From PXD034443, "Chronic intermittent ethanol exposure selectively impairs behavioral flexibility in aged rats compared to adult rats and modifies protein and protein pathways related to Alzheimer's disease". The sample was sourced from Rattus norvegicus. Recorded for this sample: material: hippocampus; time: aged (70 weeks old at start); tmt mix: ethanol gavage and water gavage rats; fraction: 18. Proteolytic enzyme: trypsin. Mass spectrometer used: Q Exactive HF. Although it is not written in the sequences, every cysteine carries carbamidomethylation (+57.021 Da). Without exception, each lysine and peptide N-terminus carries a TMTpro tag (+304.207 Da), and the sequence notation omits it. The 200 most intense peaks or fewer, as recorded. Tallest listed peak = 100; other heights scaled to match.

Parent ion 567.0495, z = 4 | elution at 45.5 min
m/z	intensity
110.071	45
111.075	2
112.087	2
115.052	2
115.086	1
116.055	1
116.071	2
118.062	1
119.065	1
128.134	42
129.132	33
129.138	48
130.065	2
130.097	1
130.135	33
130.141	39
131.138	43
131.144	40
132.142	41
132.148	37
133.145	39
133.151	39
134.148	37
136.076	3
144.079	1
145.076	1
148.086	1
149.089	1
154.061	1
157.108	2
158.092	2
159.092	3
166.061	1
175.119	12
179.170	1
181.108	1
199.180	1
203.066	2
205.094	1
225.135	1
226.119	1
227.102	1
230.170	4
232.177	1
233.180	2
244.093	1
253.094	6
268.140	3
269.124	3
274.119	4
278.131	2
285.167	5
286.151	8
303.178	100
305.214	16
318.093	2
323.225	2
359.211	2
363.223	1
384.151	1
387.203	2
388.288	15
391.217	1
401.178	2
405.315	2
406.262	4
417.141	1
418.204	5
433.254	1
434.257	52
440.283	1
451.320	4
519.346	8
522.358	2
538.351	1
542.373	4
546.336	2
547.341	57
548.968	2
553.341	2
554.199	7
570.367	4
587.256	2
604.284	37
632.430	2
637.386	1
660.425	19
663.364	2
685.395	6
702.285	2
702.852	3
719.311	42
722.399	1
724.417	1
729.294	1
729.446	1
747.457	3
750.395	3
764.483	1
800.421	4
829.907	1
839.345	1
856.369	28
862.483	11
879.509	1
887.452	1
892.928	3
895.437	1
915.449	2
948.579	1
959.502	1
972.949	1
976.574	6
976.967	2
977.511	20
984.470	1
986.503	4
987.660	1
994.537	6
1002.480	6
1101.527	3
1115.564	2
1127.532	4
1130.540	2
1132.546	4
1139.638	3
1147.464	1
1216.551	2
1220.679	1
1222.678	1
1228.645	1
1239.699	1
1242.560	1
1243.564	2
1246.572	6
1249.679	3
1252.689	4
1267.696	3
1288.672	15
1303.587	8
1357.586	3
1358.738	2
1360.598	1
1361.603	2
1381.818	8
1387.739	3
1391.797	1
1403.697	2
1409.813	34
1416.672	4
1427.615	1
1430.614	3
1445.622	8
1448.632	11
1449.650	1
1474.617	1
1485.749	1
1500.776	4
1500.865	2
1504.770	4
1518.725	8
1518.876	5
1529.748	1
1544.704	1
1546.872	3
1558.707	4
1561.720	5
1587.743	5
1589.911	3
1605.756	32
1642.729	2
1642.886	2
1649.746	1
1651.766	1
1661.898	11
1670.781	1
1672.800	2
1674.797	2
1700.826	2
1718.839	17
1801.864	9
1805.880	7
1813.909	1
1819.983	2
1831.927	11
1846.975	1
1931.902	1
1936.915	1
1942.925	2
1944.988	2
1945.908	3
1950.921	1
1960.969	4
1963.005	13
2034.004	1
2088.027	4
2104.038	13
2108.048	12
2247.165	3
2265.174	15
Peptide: EILSDDKHDWDQR (secure, 99%)
Precursor mass error: +0.3 ppm | Explained intensity: 79% | Backbone bonds with an ion: 12 of 12 | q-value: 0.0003 | Order not fixed by the main ion series: none
Explained peaks: {"175.119": "y1", "303.178": "y2", "418.204": "y3", "604.284": "y4", "719.311": "y5", "856.369": "y6", "1288.672": "y7", "1403.697": "y8", "1518.725": "y9", "1605.756": "y10", "1718.839": "y11", "1831.927": "y12", "434.257": "b1", "547.341": "b2", "660.425": "b3", "747.457": "b4", "862.483": "b5", "977.511": "b6", "1409.813": "b7", "1546.872": "b8", "1661.898": "b9", "1963.005": "b11", "157.108": "y1-H2O", "158.092": "y1-NH3", "285.167": "y2-H2O", "286.151": "y2-NH3", "401.178": "y3-NH3", "587.256": "y4-NH3", "702.285": "y5-NH3", "839.345": "y6-NH3", "1587.743": "y10-H2O", "1700.826": "y11-H2O", "1813.909": "y12-H2O", "729.446": "b4-H2O", "959.502": "b6-H2O", "1391.797": "b7-H2O", "1944.988": "b11-H2O", "406.262": "a1", "519.346": "a2", "632.430": "a3", "1381.818": "a7", "1518.876": "a8", "2265.174": "parent", "203.066": "SD internal", "244.093": "DQ internal", "253.094": "HD internal", "318.093": "SDD internal", "417.141": "DWD internal", "542.373": "KH-CO internal", "554.199": "HDWD internal", "570.367": "KH internal", "663.364": "DDK internal", "685.395": "DKH internal", "750.395": "SDDK internal", "800.421": "DDKH internal", "110.071": "imm H", "112.087": "imm R-NH3", "159.092": "imm W", "305.214": "cleaved tag", "128.134": "reporter", "129.132": "reporter", "129.138": "reporter", "130.135": "reporter", "130.141": "reporter", "131.138": "reporter", "131.144": "reporter", "132.142": "reporter", "132.148": "reporter", "133.145": "reporter", "133.151": "reporter", "134.148": "reporter", "111.075": "imm H M+1"}